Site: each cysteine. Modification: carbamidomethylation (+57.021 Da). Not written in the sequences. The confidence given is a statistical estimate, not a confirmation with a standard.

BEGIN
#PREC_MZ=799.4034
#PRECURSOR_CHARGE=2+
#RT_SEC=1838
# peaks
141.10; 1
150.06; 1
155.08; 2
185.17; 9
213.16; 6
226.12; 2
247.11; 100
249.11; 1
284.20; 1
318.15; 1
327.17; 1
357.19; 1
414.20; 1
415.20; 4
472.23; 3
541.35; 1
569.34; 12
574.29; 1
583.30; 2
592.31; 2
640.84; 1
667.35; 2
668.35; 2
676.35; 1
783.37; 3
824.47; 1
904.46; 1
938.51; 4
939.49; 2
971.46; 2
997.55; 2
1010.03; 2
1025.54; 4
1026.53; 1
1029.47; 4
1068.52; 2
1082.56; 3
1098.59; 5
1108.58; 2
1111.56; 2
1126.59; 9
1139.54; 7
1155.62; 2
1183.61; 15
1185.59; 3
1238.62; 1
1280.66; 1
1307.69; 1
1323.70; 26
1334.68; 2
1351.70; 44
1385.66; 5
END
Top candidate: IVAERPGTNSTGPAPM
Match probability: 99%
Next best: n/a
PTMs: none; Chemical formula: C67H112N20O23S; Monoisotopic mass: 1596.7930 Da; Precursor mass error: -0.5 ppm; Intensity explained: 87%; Protein's organism: Homo sapiens; Stretches of unproven order: I1-V2, E4-R5, P6-T8
Fragment ions:
- y(1), 150.06
- int PG, 155.08
- a(2), 185.17
- b(2), 213.16
- int GPA, 226.12
- y(2), 247.11
- b(3), 284.20
- y(3), 318.15
- int AER, 357.19
- y(4), 415.20
- y(5), 472.23
- a(5), 541.35
- b(5), 569.34
- b(12)-H2O^2, 583.30
- b(12)^2, 592.31
- b(13)^2, 640.84
- b(14)-H2O^2, 667.35
- b(14)^2, 676.35
- b(8), 824.47
- b(9), 938.51
- a(10), 997.55
- b(10), 1025.54
- y(11), 1029.47
- a(11), 1098.59
- b(11)-H2O, 1108.58
- b(11), 1126.59
- b(12), 1183.61
- b(13), 1280.66
- a(14), 1323.70
- b(14)-NH3, 1334.68
- b(14), 1351.70
- y(14), 1385.66

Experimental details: The sample was prepared from Homo sapiens. Fragmentation was carried out by HCD.